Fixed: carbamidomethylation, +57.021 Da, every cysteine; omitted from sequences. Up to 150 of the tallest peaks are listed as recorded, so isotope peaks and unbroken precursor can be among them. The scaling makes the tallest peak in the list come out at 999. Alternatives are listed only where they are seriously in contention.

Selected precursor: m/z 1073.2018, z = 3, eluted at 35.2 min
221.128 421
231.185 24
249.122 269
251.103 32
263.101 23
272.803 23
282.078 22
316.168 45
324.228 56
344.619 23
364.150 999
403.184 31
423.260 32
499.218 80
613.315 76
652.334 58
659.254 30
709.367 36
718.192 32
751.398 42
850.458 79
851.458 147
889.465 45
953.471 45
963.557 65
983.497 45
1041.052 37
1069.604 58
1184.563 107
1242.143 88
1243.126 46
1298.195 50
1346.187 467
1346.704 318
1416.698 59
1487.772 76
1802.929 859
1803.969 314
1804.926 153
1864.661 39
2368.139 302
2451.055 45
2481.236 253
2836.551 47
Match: TFDYPILSSDLYPFAAHNMAIVVNDYLK
Match probability: 0.90
Alternative assignments: nothing close
Molecular formula: C151H221N33O43S
Monoisotopic mass: 3216.5842 Da
Error: -0.2 ppm
Backbone bonds with an ion: 12 of 27
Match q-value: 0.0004
Neutral mass: 3216.584 Da
Residues whose order the peaks leave open: T1-F2, P5-I6, L7-L11, P13-A15, A16-A20, N24-D25, Y26-K28
Annotation: 221.128 -> a_2, 249.122 -> b_2, 263.101 -> int. FD, 316.168 -> int. PFA, 324.228 -> int. PIL, 364.150 -> b_3, 403.184 -> int. LSSD, 423.260 -> y_3, 613.315 -> int. PILSSD, 652.334 -> y_5, 751.398 -> y_6, 850.458 -> y_7, 963.557 -> y_8, 983.497 -> y_17^2, 1184.563 -> b_21^2, 1346.187 -> y_24^2, 1487.772 -> y_13, 1802.929 -> y_16, 2368.139 -> b_21, 2481.236 -> y_22

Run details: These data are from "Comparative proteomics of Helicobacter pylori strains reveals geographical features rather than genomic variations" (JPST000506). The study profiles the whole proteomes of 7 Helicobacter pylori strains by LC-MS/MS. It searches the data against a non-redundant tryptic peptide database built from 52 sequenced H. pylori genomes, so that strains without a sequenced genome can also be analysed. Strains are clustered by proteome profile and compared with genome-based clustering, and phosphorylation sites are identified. The sample: organism: Helicobacter pylori. Protein digestion was performed with trypsin.